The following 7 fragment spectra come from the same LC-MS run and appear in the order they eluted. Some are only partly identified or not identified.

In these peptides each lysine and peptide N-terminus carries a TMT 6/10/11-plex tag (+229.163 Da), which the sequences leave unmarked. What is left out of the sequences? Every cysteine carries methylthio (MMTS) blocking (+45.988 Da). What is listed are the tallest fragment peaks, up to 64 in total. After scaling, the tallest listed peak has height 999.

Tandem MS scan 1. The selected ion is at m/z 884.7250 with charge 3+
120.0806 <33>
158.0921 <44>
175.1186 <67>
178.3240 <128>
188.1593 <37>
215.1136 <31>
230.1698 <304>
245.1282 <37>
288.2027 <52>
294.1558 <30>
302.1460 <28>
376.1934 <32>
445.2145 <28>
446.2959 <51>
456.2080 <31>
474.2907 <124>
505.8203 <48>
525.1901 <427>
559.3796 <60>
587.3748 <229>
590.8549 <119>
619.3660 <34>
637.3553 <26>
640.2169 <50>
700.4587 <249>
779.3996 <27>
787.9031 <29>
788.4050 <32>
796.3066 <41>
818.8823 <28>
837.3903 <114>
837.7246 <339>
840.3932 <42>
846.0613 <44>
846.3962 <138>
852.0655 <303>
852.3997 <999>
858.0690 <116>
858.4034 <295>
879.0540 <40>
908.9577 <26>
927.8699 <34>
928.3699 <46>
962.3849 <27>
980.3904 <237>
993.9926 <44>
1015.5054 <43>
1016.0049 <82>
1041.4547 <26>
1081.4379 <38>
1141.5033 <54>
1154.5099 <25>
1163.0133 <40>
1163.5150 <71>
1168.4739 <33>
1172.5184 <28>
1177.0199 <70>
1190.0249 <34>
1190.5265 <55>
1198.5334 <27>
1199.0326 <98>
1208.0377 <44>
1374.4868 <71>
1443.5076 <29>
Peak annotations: imm F (120.0806), y1-NH3 (158.0921), y1 (175.1186), y2-NH3 (215.1136), intact tag (230.1698), y3-NH3 (302.1460), y4 (376.1934), a2 (446.2959), internal-PSGVD (456.2080), b2 (474.2907), b7²⁺ (505.8203), y5 (525.1901), a3 (559.3796), b3 (587.3748), b9-H3PO4²⁺ (590.8549), b10-H3PO4²⁺ (619.3660), y6 (640.2169), b4 (700.4587), b13-H3PO4²⁺ (787.9031), b13-H3PO4²⁺+i (788.4050), y8 (796.3066), precursor-H3PO4³⁺ (852.0655), precursor-NH3³⁺ (879.0540), y19-H3PO4²⁺ (927.8699), y19-H3PO4²⁺+i (928.3699), y10-H2O (962.3849), y10 (980.3904), b18-H3PO4²⁺ (1015.5054), b18-H3PO4²⁺+i (1016.0049), y11 (1081.4379), y12 (1168.4739), y14 (1374.4868), y15-H3PO4 (1443.5076)
Putative peptide: PFIIPGRTS[+79.9663]GCSTPSGVDCGSGR (confidence 85%); PFIIPGRT[+79.9663]SGCSTPSGVDCGSGR (confidence 10%)
Positional isomers that this scan does not fully resolve.
Precursor mass error: -1.4 ppm
Intensity explained: 49%
Bond coverage: 13 of 22

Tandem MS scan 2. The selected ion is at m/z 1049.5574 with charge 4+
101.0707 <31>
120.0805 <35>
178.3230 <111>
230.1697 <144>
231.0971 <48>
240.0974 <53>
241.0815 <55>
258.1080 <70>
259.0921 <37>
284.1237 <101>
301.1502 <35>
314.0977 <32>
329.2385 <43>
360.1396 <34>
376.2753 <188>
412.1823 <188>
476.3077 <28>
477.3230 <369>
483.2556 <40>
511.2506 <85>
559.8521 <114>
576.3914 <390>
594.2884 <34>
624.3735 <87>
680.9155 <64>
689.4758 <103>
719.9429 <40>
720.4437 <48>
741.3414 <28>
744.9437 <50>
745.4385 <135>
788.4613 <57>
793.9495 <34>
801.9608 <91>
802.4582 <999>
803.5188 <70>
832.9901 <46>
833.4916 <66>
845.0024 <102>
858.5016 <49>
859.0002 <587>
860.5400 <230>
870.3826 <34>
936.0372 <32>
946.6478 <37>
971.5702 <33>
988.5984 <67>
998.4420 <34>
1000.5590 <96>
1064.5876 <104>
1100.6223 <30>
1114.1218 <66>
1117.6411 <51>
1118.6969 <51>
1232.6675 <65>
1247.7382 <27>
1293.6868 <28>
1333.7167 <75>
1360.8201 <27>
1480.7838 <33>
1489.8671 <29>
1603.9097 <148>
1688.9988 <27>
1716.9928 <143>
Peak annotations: imm Q (101.0707), imm F (120.0805), intact tag (230.1697), internal-TE (231.0971), internal-EQ-H2O (240.0974), internal-EE-H2O (241.0815), internal-EQ (258.1080), internal-EE (259.0921), internal-PGE (284.1237), b1 (329.2385), internal-TEE (360.1396), y1 (376.2753), internal-PGEQ (412.1823), b2 (476.3077), y2 (477.3230), internal-PGEQV (511.2506), b6²⁺ (559.8521), y3 (576.3914), b7²⁺ (624.3735), b8²⁺ (680.9155), y4 (689.4758), b9²⁺ (745.4385), b10-NH3²⁺ (793.9495), b10²⁺ (802.4582), y5 (803.5188), b11²⁺ (859.0002), y6 (860.5400), b13²⁺ (936.0372), b4 (946.6478), y7-NH3 (971.5702), y7 (988.5984), b14²⁺ (1000.5590), b15²⁺ (1064.5876), y8-NH3 (1100.6223), b16²⁺ (1114.1218), y8 (1117.6411), b6 (1118.6969), y9 (1232.6675), b7 (1247.7382), b19²⁺ (1293.6868), y10 (1333.7167), b8 (1360.8201), y11 (1480.7838), b9 (1489.8671), b10 (1603.9097), a11 (1688.9988), b11 (1716.9928)
Putative peptide: VFLKGDELQ[+0.9840]NIPGEQVTEEQFTDEQGNIVTK isolated at M+1 (confidence 65%); VFLKGDELQN[+0.9840]IPGEQVTEEQFTDEQGNIVTK isolated at M+1 (confidence 25%)

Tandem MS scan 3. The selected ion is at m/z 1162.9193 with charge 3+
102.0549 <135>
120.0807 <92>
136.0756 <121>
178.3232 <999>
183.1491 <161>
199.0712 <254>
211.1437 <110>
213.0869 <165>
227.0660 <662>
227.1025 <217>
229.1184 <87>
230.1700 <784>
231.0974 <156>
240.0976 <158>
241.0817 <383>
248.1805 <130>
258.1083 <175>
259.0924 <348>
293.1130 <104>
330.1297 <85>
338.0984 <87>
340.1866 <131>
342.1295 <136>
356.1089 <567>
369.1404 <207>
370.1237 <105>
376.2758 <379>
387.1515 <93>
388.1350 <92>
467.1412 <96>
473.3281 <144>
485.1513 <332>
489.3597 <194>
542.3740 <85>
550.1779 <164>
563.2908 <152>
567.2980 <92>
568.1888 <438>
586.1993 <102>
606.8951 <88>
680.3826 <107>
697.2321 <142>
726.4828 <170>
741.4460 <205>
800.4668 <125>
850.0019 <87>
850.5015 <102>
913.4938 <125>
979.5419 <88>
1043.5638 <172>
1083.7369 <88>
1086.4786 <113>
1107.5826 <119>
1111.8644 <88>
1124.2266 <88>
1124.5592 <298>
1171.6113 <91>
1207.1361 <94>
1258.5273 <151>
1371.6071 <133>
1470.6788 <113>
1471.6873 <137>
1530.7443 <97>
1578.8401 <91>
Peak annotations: imm E (102.0549), intact tag (230.1700), y1 (376.2758), y2 (473.3281), y5²⁺ (542.3740), y6²⁺ (606.8951), y4 (726.4828), y5 (1083.7369), y14²⁺ (1107.5826), y15²⁺ (1171.6113), y16²⁺ (1207.1361)
Putative peptide: TEQVEEEAQEEEEVQEEEKPRPK (confidence 90%)
Precursor mass error: -7.4 ppm
Intensity explained: 18%
Bond coverage: 8 of 22
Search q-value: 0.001

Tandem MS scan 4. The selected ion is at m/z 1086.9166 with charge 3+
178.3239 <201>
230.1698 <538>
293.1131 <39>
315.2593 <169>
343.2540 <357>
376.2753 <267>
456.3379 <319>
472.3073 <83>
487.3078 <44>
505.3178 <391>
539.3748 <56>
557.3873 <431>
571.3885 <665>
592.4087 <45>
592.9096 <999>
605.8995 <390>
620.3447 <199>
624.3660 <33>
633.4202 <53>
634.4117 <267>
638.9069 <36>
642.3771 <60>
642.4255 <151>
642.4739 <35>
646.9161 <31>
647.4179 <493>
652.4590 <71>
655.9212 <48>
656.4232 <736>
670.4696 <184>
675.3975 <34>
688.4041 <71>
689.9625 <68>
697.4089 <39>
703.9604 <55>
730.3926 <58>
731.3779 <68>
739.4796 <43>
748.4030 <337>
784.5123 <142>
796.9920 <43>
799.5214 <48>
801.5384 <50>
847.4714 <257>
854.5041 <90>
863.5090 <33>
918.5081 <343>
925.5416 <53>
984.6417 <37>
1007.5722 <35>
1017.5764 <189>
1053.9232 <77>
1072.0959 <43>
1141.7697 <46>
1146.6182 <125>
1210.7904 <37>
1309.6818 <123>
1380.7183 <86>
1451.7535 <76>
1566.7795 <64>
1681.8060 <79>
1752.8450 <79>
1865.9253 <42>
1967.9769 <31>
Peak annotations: intact tag (230.1698), internal-YE (293.1131), a1 (315.2593), b1 (343.2540), y1 (376.2753), b2 (456.3379), internal-NK (472.3073), y2-H2O (487.3078), y2 (505.3178), b3-H2O (539.3748), b3 (557.3873), b6²⁺ (571.3885), y3 (620.3447), a4 (642.4739), b4-H2O (652.4590), b4 (670.4696), y4-H2O (730.3926), y4-NH3 (731.3779), y4 (748.4030), b5 (784.5123), y5 (847.4714), y6 (918.5081), y7 (1017.5764), b6 (1141.7697), y8 (1146.6182), y9 (1309.6818), y10 (1380.7183), y11 (1451.7535), y12 (1566.7795), y13 (1681.8060), y14 (1752.8450), y15 (1865.9253)
Putative peptide: ILTINKCTLADDAAYEVAVQDEK isolated at M+2 (confidence 99%)
Intensity explained: 57%
Bond coverage: 21 of 22
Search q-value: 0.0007

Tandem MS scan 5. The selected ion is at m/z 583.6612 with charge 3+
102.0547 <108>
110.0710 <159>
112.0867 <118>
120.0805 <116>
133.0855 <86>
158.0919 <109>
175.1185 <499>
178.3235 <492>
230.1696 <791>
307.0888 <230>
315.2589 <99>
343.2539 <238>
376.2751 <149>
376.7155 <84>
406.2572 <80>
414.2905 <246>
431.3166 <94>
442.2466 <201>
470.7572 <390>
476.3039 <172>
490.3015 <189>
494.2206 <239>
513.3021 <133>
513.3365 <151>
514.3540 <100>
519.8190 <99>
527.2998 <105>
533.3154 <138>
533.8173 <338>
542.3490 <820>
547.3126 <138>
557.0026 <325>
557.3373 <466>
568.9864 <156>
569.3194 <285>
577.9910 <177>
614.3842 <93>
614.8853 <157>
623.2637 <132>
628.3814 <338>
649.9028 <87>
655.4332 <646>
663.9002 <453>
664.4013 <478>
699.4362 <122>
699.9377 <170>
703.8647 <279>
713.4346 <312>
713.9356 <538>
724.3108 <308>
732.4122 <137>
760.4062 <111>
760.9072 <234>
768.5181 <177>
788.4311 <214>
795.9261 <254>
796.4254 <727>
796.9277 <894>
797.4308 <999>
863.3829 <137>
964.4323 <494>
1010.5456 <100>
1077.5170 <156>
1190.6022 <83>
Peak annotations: imm R-NH3 (112.0867), y1-NH3 (158.0919), y1 (175.1185), intact tag (230.1696), y2-NH3 (307.0888), a1 (315.2589), b1 (343.2539), b2 (414.2905), y4 (494.2206), b7²⁺ (513.3365), a3 (514.3540), b3 (542.3490), precursor-NH3³⁺ (577.9910), y5 (623.2637), b9²⁺ (628.3814), b4 (655.4332), b10²⁺ (663.9002), b10²⁺+i (664.4013), y12²⁺ (703.8647), b11²⁺ (713.4346), b11²⁺+i (713.9356), y6 (724.3108), b5 (768.5181), y7-NH3 (863.3829), y8-NH3 (964.4323), y9-NH3 (1077.5170), y10-NH3 (1190.6022)
Putative peptide: LAQLITRTQ[+0.9840]AVCR (confidence 50%); LAQIITRTQ[+0.9840]AVCR (confidence 50%)
The I/L forms fit the peaks equally well.

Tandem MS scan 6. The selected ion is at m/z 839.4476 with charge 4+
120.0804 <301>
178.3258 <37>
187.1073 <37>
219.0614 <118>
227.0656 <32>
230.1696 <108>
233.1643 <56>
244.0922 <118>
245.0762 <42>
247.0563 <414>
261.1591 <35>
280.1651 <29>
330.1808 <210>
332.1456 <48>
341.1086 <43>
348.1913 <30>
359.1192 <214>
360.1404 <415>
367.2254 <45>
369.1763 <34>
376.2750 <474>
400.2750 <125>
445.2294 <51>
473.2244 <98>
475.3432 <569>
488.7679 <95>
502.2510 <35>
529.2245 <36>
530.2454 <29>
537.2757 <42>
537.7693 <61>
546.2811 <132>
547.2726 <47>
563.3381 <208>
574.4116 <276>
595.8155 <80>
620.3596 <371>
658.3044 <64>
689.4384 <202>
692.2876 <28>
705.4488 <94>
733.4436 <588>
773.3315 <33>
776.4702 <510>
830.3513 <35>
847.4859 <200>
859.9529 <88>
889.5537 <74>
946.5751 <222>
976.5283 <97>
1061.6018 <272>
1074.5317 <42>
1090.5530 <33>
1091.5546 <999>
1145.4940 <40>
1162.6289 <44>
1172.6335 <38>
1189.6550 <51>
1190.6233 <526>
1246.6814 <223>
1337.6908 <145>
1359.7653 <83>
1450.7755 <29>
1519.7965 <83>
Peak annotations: imm F (120.0804), internal-SV (187.1073), internal-PC-CO (219.0614), internal-ED-H2O (227.0656), intact tag (230.1696), internal-FL-CO (233.1643), internal-NE (244.0922), internal-ED (245.0762), internal-PC (247.0563), internal-FL (261.1591), internal-FLS-H2O (330.1808), internal-NED-H2O (341.1086), internal-FLS (348.1913), internal-NED (359.1192), internal-PCI (360.1404), y1 (376.2750), b2 (400.2750), internal-PCIL (473.2244), y2 (475.3432), internal-PCILG (530.2454), b3 (563.3381), y3 (574.4116), b4 (620.3596), internal-PCILGQ (658.3044), y4 (689.4384), a5 (705.4488), b5 (733.4436), y5 (776.4702), b6 (847.4859), y14²⁺ (859.9529), y6 (889.5537), y7 (946.5751), b7 (976.5283), y8 (1061.6018), b8-NH3 (1074.5317), b8 (1091.5546), a9 (1162.6289), y9 (1189.6550), b9 (1190.6233), y10 (1246.6814), b10 (1337.6908), y11 (1359.7653), b11 (1450.7755), b12-H2O (1519.7965)
Putative peptide: GLYGINEDVFLSVPCILGQN[+0.9840]GISDVVK (confidence 99%)
Precursor mass error: -1.3 ppm
Intensity explained: 90%
Bond coverage: 22 of 26
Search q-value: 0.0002

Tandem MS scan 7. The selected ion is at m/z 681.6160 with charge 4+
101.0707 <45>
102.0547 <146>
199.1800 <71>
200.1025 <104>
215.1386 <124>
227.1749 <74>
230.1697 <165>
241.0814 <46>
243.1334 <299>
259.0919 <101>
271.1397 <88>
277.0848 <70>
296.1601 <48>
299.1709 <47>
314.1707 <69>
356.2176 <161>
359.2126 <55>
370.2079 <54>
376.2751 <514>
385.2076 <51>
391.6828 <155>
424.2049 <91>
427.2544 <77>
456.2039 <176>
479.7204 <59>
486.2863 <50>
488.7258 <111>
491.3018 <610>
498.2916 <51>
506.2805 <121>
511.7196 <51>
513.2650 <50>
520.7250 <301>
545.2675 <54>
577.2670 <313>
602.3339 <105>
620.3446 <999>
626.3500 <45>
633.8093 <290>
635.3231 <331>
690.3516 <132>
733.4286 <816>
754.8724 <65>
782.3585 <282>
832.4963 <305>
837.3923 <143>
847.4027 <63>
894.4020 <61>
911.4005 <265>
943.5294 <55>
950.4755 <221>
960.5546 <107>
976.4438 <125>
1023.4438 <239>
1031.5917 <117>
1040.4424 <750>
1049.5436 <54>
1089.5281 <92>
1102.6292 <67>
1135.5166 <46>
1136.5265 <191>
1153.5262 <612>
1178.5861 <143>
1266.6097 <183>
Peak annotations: imm Q (101.0707), imm E (102.0547), internal-LI-CO (199.1800), internal-AQ (200.1025), internal-EL-CO (215.1386), internal-LI (227.1749), intact tag (230.1697), internal-EE-H2O (241.0814), internal-EL (243.1334), internal-EE (259.0919), internal-AAQ (271.1397), internal-EM[+15.9949] (277.0848), internal-ELA-H2O (296.1601), internal-AQV (299.1709), internal-ELA (314.1707), internal-ELI (356.2176), b1 (359.2126), internal-AAQV (370.2079), y1 (376.2751), internal-ELAA (385.2076), internal-LELA (427.2544), y2 (491.3018), b2 (506.2805), y3-H2O (602.3339), y3 (620.3446), b3 (635.3231), y4 (733.4286), b4 (782.3585), y5 (832.4963), b5-CH4SO (847.4027), b5 (911.4005), y6-NH3 (943.5294), y6 (960.5546), b6-CH4SO (976.4438), y7 (1031.5917), b6 (1040.4424), b7-CH4SO (1089.5281), y8 (1102.6292), b7-H2O (1135.5166), b7 (1153.5262), b8 (1266.6097)
Putative peptide: Q[+0.9840]FEM[+15.9949]EELILELAAQVLEDK (confidence 99%)
Precursor mass error: -1.6 ppm
Intensity explained: 74%
Bond coverage: 16 of 18
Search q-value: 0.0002

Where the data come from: Source species: Mus musculus. Conditions of this sample: strain: C57BL/6J; material: quadriceps muscle; extract: TiO2 phosphopeptide enrichment (acetyl-lysine flow-through); sex: female; mixed groups: young, aged, aged + Corylin, pooled reference. Digest: trypsin. Run on Orbitrap Fusion Lumos.